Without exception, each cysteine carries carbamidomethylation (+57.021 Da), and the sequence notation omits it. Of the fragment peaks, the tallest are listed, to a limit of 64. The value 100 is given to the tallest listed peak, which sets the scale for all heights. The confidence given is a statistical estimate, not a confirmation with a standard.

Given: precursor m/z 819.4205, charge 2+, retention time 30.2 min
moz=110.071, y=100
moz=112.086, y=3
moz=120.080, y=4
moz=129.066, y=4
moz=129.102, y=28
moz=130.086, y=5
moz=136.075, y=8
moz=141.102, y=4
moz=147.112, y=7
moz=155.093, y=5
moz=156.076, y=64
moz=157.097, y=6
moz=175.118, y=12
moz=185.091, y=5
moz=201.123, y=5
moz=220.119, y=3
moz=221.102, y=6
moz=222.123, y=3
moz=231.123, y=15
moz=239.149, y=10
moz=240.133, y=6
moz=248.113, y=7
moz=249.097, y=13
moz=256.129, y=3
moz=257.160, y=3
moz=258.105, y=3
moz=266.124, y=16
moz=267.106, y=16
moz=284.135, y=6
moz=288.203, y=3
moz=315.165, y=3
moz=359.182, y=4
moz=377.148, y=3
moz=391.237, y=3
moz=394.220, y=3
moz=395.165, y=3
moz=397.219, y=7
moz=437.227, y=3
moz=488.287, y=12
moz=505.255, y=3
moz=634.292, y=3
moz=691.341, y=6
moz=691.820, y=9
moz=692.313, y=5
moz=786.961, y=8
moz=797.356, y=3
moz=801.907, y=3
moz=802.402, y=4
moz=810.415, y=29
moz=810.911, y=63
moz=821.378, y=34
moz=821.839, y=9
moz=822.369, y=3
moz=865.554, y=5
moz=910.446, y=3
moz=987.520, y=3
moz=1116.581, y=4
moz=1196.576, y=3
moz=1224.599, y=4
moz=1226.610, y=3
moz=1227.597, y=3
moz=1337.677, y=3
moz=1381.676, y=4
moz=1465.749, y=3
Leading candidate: QKHQEYLNSILQH (99%)
Modifications: none | Molecular formula: C72H112N22O22 | Monoisotopic mass: 1636.8322 Da | Intensity explained: 61% | Bond coverage: 7 of 12 | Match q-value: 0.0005 | Termini: one end was not made by the enzyme | Residues the ladder does not order: Q1-K2, Y6-I10
Assigned peaks:
* 110.071 = immonium H
* 156.076 = y(1)
* 810.911 = precursor-NH3++
* 810.415 = precursor-H2O++
* 267.106 = y(2)-NH3
* 266.124 = y(2)-H2O
* 239.149 = b(2)-H2O
* 136.075 = immonium Y
* 397.219 = y(3)
* 691.341 = y(11)++
* 284.135 = y(2)
* 240.133 = b(2)-NH3
* 201.123 = SI internal
* 1381.676 = y(11)
* 1224.599 = b(10)-NH3
* 1116.581 = y(9)
* 797.356 = b(6)-NH3
* 257.160 = b(2)
* 394.220 = b(3)
* 1227.597 = y(10)-NH3
* 315.165 = LNS internal
* 395.165 = HQE internal
* 987.520 = y(8)
* 1337.677 = b(11)-NH3
* 505.255 = b(4)-NH3
* 1465.749 = b(12)-NH3
* 634.292 = b(5)-NH3
* 910.446 = b(7)-NH3
* 1226.610 = y(10)-H2O

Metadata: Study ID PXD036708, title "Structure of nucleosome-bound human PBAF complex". Sample source (organism): Homo sapiens. PBAF (expressed in Expi293F cells) mixed 1:1 with acetylated nucleosome plus ADP-BeF3, cross-linked with DSS, acetone precipitated, reduced, alkylated, trypsin digested, C18 desalted; EASY-nLC, Q Exactive DDA, pLink2 analysis. Conditions of this sample: strain: Expi293F; material: purified recombinant PBAF complex bound to acetylated nucleosome; treatment: DSS cross-linking with ADP-BeF3. The protein sample was treated with trypsin for digestion. Instrument: Q Exactive, HCD.